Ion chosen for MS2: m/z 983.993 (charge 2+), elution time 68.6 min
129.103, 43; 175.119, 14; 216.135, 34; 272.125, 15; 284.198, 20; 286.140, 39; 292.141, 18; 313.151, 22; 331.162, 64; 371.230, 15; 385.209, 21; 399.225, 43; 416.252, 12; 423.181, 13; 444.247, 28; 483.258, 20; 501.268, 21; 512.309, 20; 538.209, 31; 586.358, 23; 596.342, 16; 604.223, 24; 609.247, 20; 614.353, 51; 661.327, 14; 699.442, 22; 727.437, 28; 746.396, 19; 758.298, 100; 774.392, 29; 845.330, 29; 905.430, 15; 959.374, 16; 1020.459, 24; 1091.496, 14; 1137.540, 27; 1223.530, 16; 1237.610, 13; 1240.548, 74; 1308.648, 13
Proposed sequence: SKDIGLIPAINSPGHMDAM
Reliability: firm, 99%
Modified residues: none
Elemental formula: C84H139N23O27S2
Calculated mass: 1965.9652 Da
Bond coverage: 10 of 18
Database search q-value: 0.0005
Cleavage: one end was not made by the enzyme
Explained peaks: 604.223 y5; 758.298 y7; 845.330 y8; 959.374 y9; 1240.548 y12; 216.135 b2; 331.162 b3; 444.247 b4; 501.268 b5; 614.353 b6; 727.437 b7; 1223.530 y12-NH3; 313.151 b3-H2O; 483.258 b5-H2O; 596.342 b6-H2O; 416.252 a4; 586.358 a6; 699.442 a7; 284.198 int IGL; 286.140 int DIG; 292.141 int PGH; 399.225 int DIGL; 423.181 int PGHM; 538.209 int PGHMD; 609.247 int PGHMDA

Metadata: The proteins had been digested by trypsin. Acquisition: HCD on Orbitrap Fusion Lumos.